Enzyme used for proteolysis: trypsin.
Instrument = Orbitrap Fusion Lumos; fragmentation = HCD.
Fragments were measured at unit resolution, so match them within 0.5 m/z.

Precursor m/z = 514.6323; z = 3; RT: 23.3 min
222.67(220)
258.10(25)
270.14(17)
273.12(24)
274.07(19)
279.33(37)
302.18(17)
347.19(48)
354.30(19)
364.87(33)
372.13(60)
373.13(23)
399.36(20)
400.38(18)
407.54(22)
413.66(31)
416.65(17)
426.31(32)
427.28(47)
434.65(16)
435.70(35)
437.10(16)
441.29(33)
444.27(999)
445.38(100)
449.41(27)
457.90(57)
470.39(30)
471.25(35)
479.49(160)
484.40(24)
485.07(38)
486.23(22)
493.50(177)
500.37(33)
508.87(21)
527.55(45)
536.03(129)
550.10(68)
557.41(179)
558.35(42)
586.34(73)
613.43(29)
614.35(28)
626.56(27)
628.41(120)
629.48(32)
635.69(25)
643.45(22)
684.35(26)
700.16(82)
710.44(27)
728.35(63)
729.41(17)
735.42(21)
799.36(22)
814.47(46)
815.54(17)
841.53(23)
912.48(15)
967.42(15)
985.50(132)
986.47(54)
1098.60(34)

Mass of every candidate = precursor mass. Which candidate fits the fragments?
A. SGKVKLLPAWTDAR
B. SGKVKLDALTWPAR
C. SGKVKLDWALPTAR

C - SGKVKLDWALPTAR. Matched b and y fragment ions: 7 for A, 13 for B and 21 for C.

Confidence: near certain, 99%
Interpreted peaks: 222.67 -> y4++; 273.12 -> b3; 347.19 -> y3; 364.87 -> b7++; 372.13 -> b4; 426.31 -> y4-H2O; 427.28 -> y4-NH3; 444.27 -> y4; 445.38 -> y4 M+1; 457.90 -> b8++; 493.50 -> b9++; 500.37 -> b5; 557.41 -> y5; 558.35 -> y5 M+1; 613.43 -> b6; 628.41 -> y6; 629.48 -> y6 M+1; 684.35 -> b13++; 710.44 -> b7-H2O; 728.35 -> b7; 729.41 -> b7 M+1; 814.47 -> y7; 815.54 -> y7 M+1; 985.50 -> b9; 986.47 -> b9 M+1; 1098.60 -> b10